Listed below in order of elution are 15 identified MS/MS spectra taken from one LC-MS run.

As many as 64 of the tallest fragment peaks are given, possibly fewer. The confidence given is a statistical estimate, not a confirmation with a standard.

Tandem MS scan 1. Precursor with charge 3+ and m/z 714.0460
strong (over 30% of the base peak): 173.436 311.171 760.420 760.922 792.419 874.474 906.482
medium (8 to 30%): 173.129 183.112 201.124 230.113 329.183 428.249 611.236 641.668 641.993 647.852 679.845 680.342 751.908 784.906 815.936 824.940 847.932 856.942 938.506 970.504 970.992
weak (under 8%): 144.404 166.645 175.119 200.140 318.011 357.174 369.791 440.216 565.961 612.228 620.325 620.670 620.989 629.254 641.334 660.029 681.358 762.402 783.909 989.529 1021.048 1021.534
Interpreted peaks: [(175.119, "y1"), (679.845, "y11^2"), (792.419, "y13^2"), (856.942, "y14^2"), (906.482, "y15^2"), (970.504, "y16^2"), (201.124, "b2"), (329.183, "b3"), (428.249, "b4"), (760.420, "y13-CH4SO^2"), (783.909, "y13-NH3^2"), (824.940, "y14-CH4SO^2"), (847.932, "y14-H2O^2"), (874.474, "y15-CH4SO^2"), (938.506, "y16-CH4SO^2"), (183.112, "b2-H2O"), (311.171, "b3-H2O"), (173.129, "a2"), (357.174, "internal-QVE"), (680.342, "y11^2 iso1"), (760.922, "y13-CH4SO^2 iso1")]
Sequences that fit:
1. VTQVEPKPRPVQETQM(ox)TR: fairly high

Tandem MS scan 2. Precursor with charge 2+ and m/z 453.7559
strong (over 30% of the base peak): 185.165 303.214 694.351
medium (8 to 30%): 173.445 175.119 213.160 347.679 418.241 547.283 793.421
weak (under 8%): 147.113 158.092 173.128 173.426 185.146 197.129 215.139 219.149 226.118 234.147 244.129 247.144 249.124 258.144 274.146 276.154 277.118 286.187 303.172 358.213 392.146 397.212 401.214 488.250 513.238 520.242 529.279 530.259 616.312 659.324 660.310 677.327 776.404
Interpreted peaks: [(175.119, "y1"), (303.214, "y2"), (418.241, "y3"), (547.283, "y4"), (274.146, "y4^2"), (694.351, "y5"), (347.679, "y5^2"), (793.421, "y6"), (397.212, "y6^2"), (213.160, "b2"), (158.092, "y1-NH3"), (286.187, "y2-NH3"), (401.214, "y3-NH3"), (530.259, "y4-NH3"), (677.327, "y5-NH3"), (185.165, "a2"), (219.149, "internal-VF-CO"), (244.129, "internal-DK"), (247.144, "internal-VF"), (249.124, "internal-FE-CO"), (277.118, "internal-FE"), (392.146, "internal-FED"), (520.242, "internal-FEDK")]
Sequences that fit:
1. IVFEDKR: high

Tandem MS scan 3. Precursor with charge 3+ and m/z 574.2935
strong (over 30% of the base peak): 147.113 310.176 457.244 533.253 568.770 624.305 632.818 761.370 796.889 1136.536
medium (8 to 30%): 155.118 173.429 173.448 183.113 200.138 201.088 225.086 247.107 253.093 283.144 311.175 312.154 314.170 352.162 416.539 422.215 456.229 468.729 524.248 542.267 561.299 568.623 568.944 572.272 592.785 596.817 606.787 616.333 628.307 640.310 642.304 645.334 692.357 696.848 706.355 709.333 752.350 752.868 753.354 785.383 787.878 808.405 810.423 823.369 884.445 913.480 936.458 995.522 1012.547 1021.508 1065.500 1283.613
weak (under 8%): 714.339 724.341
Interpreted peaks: [(147.113, "y1"), (310.176, "y2"), (457.244, "y3"), (572.272, "y4"), (709.333, "y5"), (808.405, "y6"), (640.310, "y10^2"), (696.848, "y11^2"), (761.370, "y12^2"), (796.889, "y13^2"), (200.138, "b2"), (913.480, "b8"), (1012.547, "b9"), (632.818, "b11^2"), (706.355, "b12^2"), (787.878, "b13^2"), (752.868, "y12-NH3^2"), (183.113, "b2-NH3"), (311.175, "b3-H2O"), (312.154, "b3-NH3"), (995.522, "b9-NH3"), (624.305, "b11-NH3^2"), (568.623, "p-NH3^3"), (201.088, "internal-AE"), (253.093, "internal-HD"), (314.170, "internal-AEL"), (352.162, "internal-DVH")]
Sequences that fit:
1. KAELAERDVHDFYK: high

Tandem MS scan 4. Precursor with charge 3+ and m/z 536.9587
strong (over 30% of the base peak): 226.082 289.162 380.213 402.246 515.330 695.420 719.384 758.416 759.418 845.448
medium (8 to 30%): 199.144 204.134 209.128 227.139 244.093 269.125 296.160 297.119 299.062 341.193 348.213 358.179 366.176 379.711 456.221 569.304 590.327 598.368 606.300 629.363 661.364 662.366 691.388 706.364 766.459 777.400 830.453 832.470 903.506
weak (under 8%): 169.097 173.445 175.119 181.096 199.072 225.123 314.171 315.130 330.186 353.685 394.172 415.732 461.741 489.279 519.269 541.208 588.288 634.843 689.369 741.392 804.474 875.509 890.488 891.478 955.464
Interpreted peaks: [(204.134, "y2"), (341.193, "y3"), (456.221, "y4"), (569.304, "y5"), (706.364, "y6"), (353.685, "y6^2"), (777.400, "y7"), (890.488, "y8"), (519.269, "b4"), (606.300, "b5"), (719.384, "b6"), (832.470, "b7"), (903.506, "b8"), (634.843, "b11^2"), (588.288, "b5-H2O"), (691.388, "a6"), (804.474, "a7"), (875.509, "a8")]
Sequences that fit:
1. TRNFSIIAHIDHGK: high
Another precursor seems to contribute: ENAPM(ox)IIGGR, 2+, precursor 537.27. Ions: y1 175.119, b2 244.093, y3 289.162, b3 315.130, y4 402.246, y5 515.330, y6 662.366, y7 759.418, y8 830.453

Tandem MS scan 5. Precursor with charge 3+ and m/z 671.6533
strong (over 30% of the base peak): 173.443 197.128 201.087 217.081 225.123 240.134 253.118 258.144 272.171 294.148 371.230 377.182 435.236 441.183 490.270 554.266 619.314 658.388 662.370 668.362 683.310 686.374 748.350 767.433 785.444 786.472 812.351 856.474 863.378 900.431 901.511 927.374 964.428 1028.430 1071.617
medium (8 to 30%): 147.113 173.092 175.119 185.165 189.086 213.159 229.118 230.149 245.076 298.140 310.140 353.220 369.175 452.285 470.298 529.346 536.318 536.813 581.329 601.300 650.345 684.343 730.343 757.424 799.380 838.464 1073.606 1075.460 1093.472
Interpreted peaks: [(147.113, "y1"), (294.148, "y2"), (441.183, "y3"), (554.266, "y4"), (683.310, "y5"), (812.351, "y6"), (927.374, "y7"), (1028.430, "y8"), (258.144, "b2"), (371.230, "b3"), (470.298, "b4"), (686.374, "b6"), (785.444, "b7"), (856.474, "b8"), (601.300, "b11^2"), (730.343, "b13^2"), (377.182, "y3-CH4SO"), (490.270, "y4-CH4SO"), (619.314, "y5-CH4SO"), (748.350, "y6-CH4SO"), (863.378, "y7-CH4SO"), (964.428, "y8-CH4SO"), (1093.472, "y9-CH4SO"), (240.134, "b2-H2O"), (353.220, "b3-H2O"), (452.285, "b4-H2O"), (581.329, "b5-H2O"), (668.362, "b6-H2O"), (767.433, "b7-H2O"), (838.464, "b8-H2O"), (230.149, "a2")]
Sequences that fit:
1. EKLVESVAETDEELM(ox)M(ox)K: high

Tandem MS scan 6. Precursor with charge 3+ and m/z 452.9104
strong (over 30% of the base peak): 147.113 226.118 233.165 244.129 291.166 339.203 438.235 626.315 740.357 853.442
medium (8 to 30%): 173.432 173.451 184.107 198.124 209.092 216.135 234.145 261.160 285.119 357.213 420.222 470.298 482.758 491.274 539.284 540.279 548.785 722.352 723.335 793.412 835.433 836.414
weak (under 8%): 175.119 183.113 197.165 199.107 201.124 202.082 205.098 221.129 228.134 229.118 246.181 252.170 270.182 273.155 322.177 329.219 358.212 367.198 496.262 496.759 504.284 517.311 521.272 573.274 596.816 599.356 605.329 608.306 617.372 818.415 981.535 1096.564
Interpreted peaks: [(147.113, "y1"), (234.145, "y2"), (291.166, "y3"), (438.235, "y4"), (539.284, "y5"), (626.315, "y6"), (740.357, "y7"), (853.442, "y8"), (981.535, "y9"), (491.274, "y9^2"), (1096.564, "y10"), (548.785, "y10^2"), (605.329, "y11^2"), (261.160, "b2"), (504.284, "b4"), (617.372, "b5"), (216.135, "y2-H2O"), (273.155, "y3-H2O"), (420.222, "y4-H2O"), (521.272, "y5-H2O"), (608.306, "y6-H2O"), (722.352, "y7-H2O"), (723.335, "y7-NH3"), (835.433, "y8-H2O"), (836.414, "y8-NH3"), (482.758, "y9-NH3^2"), (596.816, "y11-NH3^2"), (244.129, "b4-NH3^2"), (599.356, "b5-H2O"), (233.165, "a2"), (201.124, "internal-LD-CO"), (202.082, "internal-NS"), (205.098, "internal-FG"), (228.134, "internal-LN"), (229.118, "internal-LD"), (357.213, "internal-LDK"), (470.298, "internal-LDKL")]
Sequences that fit:
1. FLDKLNSTFGSK: high

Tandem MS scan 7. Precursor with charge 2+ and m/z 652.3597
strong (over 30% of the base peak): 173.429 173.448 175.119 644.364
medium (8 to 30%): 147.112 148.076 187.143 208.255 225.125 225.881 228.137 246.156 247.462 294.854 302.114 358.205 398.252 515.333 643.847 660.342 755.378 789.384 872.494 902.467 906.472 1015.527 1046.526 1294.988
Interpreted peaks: [(175.119, "y1"), (515.333, "y4"), (644.364, "y5"), (906.472, "y7"), (398.252, "b3"), (660.342, "b5"), (789.384, "b6"), (902.467, "b7"), (225.125, "b2-NH3"), (643.847, "p-NH3^2")]
Sequences that fit:
1. LQRFDELINR: high

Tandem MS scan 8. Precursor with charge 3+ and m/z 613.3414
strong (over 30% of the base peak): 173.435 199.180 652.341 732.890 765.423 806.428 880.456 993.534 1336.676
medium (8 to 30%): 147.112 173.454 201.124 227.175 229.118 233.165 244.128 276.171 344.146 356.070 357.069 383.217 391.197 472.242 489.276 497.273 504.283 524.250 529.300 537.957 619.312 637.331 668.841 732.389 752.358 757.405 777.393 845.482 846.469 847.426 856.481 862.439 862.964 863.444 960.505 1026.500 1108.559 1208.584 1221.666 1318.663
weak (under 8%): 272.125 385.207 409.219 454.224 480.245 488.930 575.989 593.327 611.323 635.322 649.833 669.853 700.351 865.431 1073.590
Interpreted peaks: [(147.112, "y1"), (489.276, "y4"), (652.341, "y5"), (765.423, "y6"), (383.217, "y6^2"), (880.456, "y7"), (993.534, "y8"), (497.273, "y8^2"), (1108.559, "y9"), (1221.666, "y10"), (611.323, "y10^2"), (1336.676, "y11"), (668.841, "y11^2"), (732.890, "y12^2"), (488.930, "y12^3"), (806.428, "y13^2"), (862.964, "y14^2"), (227.175, "b2"), (845.482, "b7"), (1073.590, "b9"), (846.469, "b14^2"), (472.242, "y4-NH3"), (635.322, "y5-NH3"), (862.439, "y7-H2O"), (1318.663, "y11-H2O"), (199.180, "a2"), (201.124, "internal-DL-CO"), (229.118, "internal-DL"), (244.128, "internal-KD"), (276.171, "internal-FK"), (344.146, "internal-DLD"), (391.197, "internal-FKD"), (504.283, "internal-LFKD")]
Sequences that fit:
1. ILFKDLDLDIYRGEK: high

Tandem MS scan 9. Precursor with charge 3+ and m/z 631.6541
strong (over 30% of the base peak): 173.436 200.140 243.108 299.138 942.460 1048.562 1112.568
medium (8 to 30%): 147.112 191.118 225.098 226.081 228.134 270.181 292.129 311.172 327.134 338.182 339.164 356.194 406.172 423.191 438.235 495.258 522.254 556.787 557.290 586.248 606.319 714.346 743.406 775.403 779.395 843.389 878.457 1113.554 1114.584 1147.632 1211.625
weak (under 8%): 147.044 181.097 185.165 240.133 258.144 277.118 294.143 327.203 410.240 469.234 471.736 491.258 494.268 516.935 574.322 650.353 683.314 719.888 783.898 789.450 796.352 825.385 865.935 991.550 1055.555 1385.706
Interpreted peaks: [(147.112, "y1"), (423.191, "y3"), (586.248, "y4"), (714.346, "y5"), (843.389, "y6"), (942.460, "y7"), (471.736, "y7^2"), (1055.555, "y8"), (1112.568, "y9"), (556.787, "y9^2"), (1211.625, "y10"), (606.319, "y10^2"), (719.888, "y12^2"), (783.898, "y13^2"), (327.134, "b2"), (258.144, "y2-H2O"), (406.172, "y3-NH3"), (522.254, "y4-CH4SO"), (650.353, "y5-CH4SO"), (779.395, "y6-CH4SO"), (825.385, "y6-H2O"), (878.457, "y7-CH4SO"), (991.550, "y8-CH4SO"), (1048.562, "y9-CH4SO"), (1147.632, "y10-CH4SO"), (574.322, "y10-CH4SO^2"), (775.403, "y13-NH3^2"), (299.138, "a2"), (200.140, "internal-NI-CO"), (228.134, "internal-NI"), (243.108, "internal-QN"), (270.181, "internal-IVG"), (292.129, "internal-YQ"), (327.203, "internal-NIV"), (356.194, "internal-QNI"), (557.290, "y9^2 iso1")]
Sequences that fit:
1. YYQNIVGIVEKYM(ox)EK: high

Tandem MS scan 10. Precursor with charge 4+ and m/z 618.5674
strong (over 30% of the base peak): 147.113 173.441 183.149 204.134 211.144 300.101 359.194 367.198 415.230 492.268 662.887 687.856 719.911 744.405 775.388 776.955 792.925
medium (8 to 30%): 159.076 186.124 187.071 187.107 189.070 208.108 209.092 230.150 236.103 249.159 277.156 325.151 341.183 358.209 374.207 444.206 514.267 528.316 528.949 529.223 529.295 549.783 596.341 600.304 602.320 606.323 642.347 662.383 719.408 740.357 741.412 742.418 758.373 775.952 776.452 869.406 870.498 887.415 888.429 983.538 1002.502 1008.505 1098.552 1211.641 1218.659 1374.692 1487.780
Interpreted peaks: [(147.113, "y1"), (204.134, "y2"), (367.198, "y3"), (514.267, "y4"), (983.538, "y8"), (492.268, "y8^2"), (1098.552, "y9"), (549.783, "y9^2"), (1211.641, "y10"), (606.323, "y10^2"), (1374.692, "y11"), (687.856, "y11^2"), (1487.780, "y12"), (744.405, "y12^2"), (792.925, "y13^2"), (528.949, "y13^3"), (1008.505, "y18^2"), (230.150, "b2"), (359.194, "b3"), (600.304, "b6"), (758.373, "b8"), (887.415, "b9"), (444.206, "b9^2"), (186.124, "y2-H2O"), (187.107, "y2-NH3"), (341.183, "b3-H2O"), (740.357, "b8-H2O"), (869.406, "b9-H2O"), (159.076, "internal-TG"), (183.149, "internal-PL-CO"), (187.071, "internal-GE"), (211.144, "internal-PL"), (249.159, "internal-LY-CO"), (277.156, "internal-LY"), (374.207, "internal-PLY"), (529.223, "internal-PGSTGE"), (602.320, "internal-PLYLD")]
Sequences that fit:
1. TKEPGSTGEPLYLDVRDVFYGK: high

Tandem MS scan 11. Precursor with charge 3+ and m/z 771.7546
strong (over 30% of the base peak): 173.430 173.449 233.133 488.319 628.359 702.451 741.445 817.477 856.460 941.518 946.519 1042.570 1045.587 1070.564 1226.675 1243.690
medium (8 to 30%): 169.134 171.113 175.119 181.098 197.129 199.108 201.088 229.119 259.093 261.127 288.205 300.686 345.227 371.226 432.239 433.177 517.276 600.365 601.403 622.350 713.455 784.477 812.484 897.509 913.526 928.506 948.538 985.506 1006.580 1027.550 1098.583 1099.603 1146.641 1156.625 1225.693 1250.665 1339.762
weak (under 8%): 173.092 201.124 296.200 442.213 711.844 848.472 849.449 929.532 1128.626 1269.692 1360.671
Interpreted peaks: [(175.119, "y1"), (288.205, "y2"), (488.319, "y4"), (601.403, "y5"), (702.451, "y6"), (817.477, "y7"), (946.519, "y8"), (1045.587, "y9"), (1146.641, "y10"), (1243.690, "y11"), (622.350, "y11^2"), (432.239, "b3"), (628.359, "b5"), (741.445, "b6"), (371.226, "b6^2"), (812.484, "b7"), (941.518, "b8"), (1070.564, "b9"), (928.506, "y8-H2O"), (1128.626, "y10-H2O"), (1225.693, "y11-H2O"), (1226.675, "y11-NH3"), (1250.665, "b11-H2O"), (600.365, "a5"), (913.526, "a8"), (1042.570, "a9"), (169.134, "internal-PV-CO"), (171.113, "internal-PT-CO"), (173.092, "internal-AE-CO"), (181.098, "internal-PT-H2O"), (197.129, "internal-PV"), (199.108, "internal-PT"), (201.088, "internal-AE"), (201.124, "internal-TV"), (229.119, "internal-VE"), (259.093, "internal-EE")]
Sequences that fit:
1. RFQPVIAEEPTVEDTISILR: high

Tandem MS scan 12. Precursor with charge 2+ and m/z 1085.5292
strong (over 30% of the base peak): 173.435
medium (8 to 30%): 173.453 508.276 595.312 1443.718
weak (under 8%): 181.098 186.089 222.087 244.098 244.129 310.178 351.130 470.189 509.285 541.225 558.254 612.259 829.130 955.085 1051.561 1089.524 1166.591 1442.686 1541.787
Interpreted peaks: [(310.178, "y2"), (508.276, "y4"), (595.312, "y5"), (1051.561, "y9"), (1166.591, "y10"), (1442.686, "y12"), (1541.787, "y13"), (244.129, "b3"), (558.254, "b6"), (470.189, "b5-NH3"), (541.225, "b6-NH3"), (612.259, "b7-NH3")]
Sequences that fit:
1. SGVENAAVEFDIETLSPTYK: fairly high

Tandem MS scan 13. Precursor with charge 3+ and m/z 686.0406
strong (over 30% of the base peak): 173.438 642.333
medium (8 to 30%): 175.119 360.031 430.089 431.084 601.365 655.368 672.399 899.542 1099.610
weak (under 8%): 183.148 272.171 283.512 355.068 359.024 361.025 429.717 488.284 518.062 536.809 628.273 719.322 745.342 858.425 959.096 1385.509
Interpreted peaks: [(175.119, "y1"), (488.284, "y4"), (601.365, "y5"), (672.399, "y6"), (899.542, "y8"), (1099.610, "y10"), (745.342, "b7"), (858.425, "b8"), (429.717, "b8^2"), (655.368, "y6-NH3")]
Sequences that fit:
1. STDKNAQLVAENIALAIER: fairly high

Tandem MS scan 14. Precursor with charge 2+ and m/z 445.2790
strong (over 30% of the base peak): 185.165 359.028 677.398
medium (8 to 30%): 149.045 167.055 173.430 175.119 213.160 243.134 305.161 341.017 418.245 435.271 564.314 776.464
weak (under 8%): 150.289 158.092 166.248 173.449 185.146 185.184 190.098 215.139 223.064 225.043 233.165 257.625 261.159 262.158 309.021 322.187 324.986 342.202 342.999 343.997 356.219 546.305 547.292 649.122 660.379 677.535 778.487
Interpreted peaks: [(175.119, "y1"), (322.187, "y2"), (435.271, "y3"), (564.314, "y4"), (677.398, "y5"), (776.464, "y6"), (213.160, "b2"), (158.092, "y1-NH3"), (305.161, "y2-NH3"), (418.245, "y3-NH3"), (546.305, "y4-H2O"), (547.292, "y4-NH3"), (185.165, "a2"), (215.139, "internal-LE-CO"), (233.165, "internal-LF-CO"), (243.134, "internal-LE"), (261.159, "internal-LF"), (342.202, "internal-VLE"), (356.219, "internal-LEL")]
Sequences that fit:
1. IVLELFR: high

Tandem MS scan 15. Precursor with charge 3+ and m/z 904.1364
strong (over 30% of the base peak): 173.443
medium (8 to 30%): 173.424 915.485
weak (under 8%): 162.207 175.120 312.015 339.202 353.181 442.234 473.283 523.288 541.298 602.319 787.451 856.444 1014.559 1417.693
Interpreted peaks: [(175.120, "y1"), (473.283, "y4"), (602.319, "y5"), (915.485, "y8"), (1014.559, "y9"), (1417.693, "y13"), (442.234, "b4"), (541.298, "b5"), (856.444, "b8"), (353.181, "b3-H2O"), (523.288, "b5-H2O"), (339.202, "internal-PLQ")]
Sequences that fit:
1. EIQAVVDTPLQVDSSNVEALEQGLR: fairly high

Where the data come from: The specimen is from Clostridioides difficile 630. RNA-binding proteins of Clostridium difficile strain 630 were captured from cell lysate with biotinylated bait RNAs on streptavidin beads and identified by mass spectrometry. Recorded for this sample: strain: 630; material: cell lysate; extract: RNA-bait pull-down eluate (streptavidin beads). Digestion of the proteins employed trypsin. Acquired on Orbitrap Fusion with HCD.